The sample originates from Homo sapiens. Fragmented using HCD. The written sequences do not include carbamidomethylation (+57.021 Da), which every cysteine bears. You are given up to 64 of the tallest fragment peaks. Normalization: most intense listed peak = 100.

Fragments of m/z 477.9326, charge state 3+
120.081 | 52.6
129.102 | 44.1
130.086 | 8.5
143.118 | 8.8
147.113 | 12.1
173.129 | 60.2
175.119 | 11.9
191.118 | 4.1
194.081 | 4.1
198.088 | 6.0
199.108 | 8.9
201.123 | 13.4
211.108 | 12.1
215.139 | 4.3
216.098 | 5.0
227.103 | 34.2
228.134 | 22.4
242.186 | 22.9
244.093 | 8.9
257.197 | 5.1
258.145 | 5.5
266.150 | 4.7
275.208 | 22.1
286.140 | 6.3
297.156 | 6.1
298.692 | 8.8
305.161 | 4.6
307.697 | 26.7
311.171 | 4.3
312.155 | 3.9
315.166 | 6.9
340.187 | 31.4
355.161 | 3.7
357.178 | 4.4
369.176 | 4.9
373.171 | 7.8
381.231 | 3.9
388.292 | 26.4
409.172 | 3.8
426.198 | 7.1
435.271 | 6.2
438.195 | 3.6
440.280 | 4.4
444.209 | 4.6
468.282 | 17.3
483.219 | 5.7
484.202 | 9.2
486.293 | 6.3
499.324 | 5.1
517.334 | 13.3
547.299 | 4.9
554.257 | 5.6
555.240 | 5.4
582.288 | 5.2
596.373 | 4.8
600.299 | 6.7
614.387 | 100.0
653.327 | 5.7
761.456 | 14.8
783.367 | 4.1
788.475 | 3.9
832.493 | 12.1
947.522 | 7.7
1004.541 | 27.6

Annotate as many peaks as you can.
614.387 = y5; 173.129 = internal SL-CO; 120.081 = imm. F; 129.102 = y1-H2O; 227.103 = internal PE; 340.187 = internal PEL; 1004.541 = y9; 307.697 = y5++; 388.292 = y3; 242.186 = internal LK; 228.134 = b2; 275.208 = y2; 468.282 = internal PELK; 761.456 = y6; 201.123 = internal SL; 517.334 = y4; 211.108 = b2-NH3; 147.113 = y1; 832.493 = y7; 199.108 = internal PE-CO; 244.093 = internal GDA; 298.692 = y5-H2O++; 130.086 = y1-NH3; 373.171 = internal SLGD; 947.522 = y8; 315.166 = b3; 600.299 = b6; 286.140 = internal LGD; 297.156 = b3-H2O; 198.088 = internal QS-H2O; 653.327 = b7-H2O; 258.145 = internal SLG; 582.288 = b6-H2O; 499.324 = y4-H2O; 257.197 = y2-H2O; 216.098 = internal QS; 596.373 = y5-H2O; 357.178 = internal LGDA; 381.231 = y6++

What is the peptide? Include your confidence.
VQSLGDAFPELKK
Chance of being right: 0.99

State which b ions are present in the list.
b2, b3 and b6.

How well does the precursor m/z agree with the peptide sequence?
The error is -0.7 ppm, given a calculated m/z of 477.9329.

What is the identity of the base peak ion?
The ion y5 accounts for m/z 614.387: the last 5 residues (PELKK), charge 1+.